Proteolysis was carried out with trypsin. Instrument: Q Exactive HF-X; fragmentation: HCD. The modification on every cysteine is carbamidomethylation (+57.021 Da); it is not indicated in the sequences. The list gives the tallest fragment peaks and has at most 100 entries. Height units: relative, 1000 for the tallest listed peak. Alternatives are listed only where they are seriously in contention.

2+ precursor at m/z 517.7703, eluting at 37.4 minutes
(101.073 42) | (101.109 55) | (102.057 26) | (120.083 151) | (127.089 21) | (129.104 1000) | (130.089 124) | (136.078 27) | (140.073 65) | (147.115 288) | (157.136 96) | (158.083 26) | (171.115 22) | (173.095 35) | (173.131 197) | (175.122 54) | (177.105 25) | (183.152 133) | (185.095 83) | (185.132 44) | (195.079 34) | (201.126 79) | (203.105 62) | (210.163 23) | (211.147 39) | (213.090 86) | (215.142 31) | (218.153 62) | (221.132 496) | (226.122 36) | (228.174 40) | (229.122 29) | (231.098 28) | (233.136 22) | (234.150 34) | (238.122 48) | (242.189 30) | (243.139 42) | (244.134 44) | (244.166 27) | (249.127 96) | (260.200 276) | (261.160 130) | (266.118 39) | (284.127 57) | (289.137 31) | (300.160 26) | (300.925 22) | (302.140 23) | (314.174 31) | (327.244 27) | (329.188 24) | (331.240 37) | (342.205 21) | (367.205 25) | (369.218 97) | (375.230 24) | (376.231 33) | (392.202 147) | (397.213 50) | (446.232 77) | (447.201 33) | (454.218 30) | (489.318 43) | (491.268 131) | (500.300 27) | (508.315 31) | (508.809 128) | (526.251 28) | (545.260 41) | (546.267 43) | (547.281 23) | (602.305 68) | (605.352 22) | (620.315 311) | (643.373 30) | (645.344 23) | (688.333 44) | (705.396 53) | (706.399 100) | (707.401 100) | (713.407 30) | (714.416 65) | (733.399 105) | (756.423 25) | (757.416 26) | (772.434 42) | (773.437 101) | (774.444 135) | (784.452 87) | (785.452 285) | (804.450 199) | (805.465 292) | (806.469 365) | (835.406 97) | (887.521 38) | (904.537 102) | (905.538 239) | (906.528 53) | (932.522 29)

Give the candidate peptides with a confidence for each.
ETAIEVMNK (high)

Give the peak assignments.
129.104: y1-H2O; 620.315: y5; 147.115: y1; 804.450: y7; 392.202: y3; 491.268: y4; 261.160: y2; 130.089: y1-NH3; 733.399: y6; 213.090: b2-H2O; 602.305: y5-H2O; 203.105: a2; 284.127: b3-H2O; 101.109: imm K; 397.213: b4-H2O; 244.134: y2-NH3; 231.098: b2; 526.251: b5-H2O; 102.057: a1; 367.205: y6^2; 302.140: b3

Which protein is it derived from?
Leucine--tRNA ligase (leuS, A0AAW9K734, Carnobacterium maltaromaticum), residues 388 to 396.